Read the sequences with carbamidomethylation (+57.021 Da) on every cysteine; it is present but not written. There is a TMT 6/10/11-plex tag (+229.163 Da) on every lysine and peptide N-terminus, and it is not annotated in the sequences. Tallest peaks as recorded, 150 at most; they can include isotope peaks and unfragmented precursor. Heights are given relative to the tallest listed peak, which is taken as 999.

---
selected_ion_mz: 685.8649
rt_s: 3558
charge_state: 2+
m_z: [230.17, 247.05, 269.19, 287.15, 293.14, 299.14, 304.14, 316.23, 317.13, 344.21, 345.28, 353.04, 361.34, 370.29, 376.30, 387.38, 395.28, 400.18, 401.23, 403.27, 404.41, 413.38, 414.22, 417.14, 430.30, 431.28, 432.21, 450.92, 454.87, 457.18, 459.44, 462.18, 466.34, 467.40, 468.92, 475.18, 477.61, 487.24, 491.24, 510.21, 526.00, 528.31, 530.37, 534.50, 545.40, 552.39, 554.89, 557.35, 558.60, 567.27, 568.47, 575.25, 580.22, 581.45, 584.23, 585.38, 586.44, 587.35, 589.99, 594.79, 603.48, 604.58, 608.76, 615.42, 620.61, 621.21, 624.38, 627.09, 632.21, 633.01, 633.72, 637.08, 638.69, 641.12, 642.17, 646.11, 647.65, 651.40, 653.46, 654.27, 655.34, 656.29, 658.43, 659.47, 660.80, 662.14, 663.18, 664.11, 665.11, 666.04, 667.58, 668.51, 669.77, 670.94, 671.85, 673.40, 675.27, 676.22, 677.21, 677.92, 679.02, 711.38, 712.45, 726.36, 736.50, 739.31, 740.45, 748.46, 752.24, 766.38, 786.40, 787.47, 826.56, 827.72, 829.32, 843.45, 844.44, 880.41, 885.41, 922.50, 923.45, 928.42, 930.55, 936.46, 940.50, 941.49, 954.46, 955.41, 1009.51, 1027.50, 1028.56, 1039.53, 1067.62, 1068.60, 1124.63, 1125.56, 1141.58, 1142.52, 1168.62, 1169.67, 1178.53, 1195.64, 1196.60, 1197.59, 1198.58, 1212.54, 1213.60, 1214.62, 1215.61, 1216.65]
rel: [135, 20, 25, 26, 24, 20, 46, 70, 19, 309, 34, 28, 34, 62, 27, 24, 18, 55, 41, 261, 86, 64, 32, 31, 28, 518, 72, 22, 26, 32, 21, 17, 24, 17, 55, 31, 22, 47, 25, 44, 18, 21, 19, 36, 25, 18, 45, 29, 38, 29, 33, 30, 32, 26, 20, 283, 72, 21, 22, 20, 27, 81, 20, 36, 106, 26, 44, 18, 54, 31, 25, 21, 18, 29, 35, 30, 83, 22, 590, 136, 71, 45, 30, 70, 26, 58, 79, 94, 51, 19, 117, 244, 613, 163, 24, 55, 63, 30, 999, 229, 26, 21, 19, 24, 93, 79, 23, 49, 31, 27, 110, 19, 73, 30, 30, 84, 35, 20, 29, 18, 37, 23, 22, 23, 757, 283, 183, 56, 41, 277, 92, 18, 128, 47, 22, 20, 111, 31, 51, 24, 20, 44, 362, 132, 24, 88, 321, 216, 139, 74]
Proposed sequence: NSPGPGSQIER (prob. 99%)
Mods: only the fixed ones
Calculated mass: 1369.7153 Da
Error: -0.0 ppm
Share of listed intensity explained: 46%
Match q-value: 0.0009
Protein's organism: Homo sapiens
Peaks accounted for: 677.21 precursor-H2O^2, 940.50 y9, 431.28 b2, 1196.60 b10, 344.21 b1, 941.49 y9+i, 585.38 b4, 1027.50 y10, 403.27 a2, 954.46 b8, 1197.59 b10+i, 1067.62 b9, 786.40 y7, 1028.56 y10+i, 843.45 y8, 739.31 b6, 432.21 b2+i, 586.44 b4+i, 316.23 a1, 955.41 b8+i, 400.18 y3-NH3, 1068.60 b9+i, 304.14 y2, 510.21 b3-H2O, 1009.51 y10-H2O, 923.45 y9-NH3, 844.44 y8+i, 557.35 a4, 567.27 b4-H2O, 287.15 y2-NH3, 545.40 y4, 740.45 b6+i, 936.46 b8-H2O, 787.47 y7+i, 922.50 y9-H2O

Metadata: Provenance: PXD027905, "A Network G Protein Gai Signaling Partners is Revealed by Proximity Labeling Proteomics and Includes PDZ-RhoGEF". The sample comes from Homo sapiens. Reduction with DTT, chloroacetamide alkylation, trypsin digestion, C18 desalting, TMT10plex labeling, pooled, high-pH reversed-phase fractionation into 8 fractions; nano-LC C18 50 cm, Orbitrap Fusion, multinotch SPS-MS3 quantitation. The protein sample was treated with trypsin for digestion. Instrument = Orbitrap Fusion; fragmentation = CID. Fragment m/z values are accurate only to about 0.5.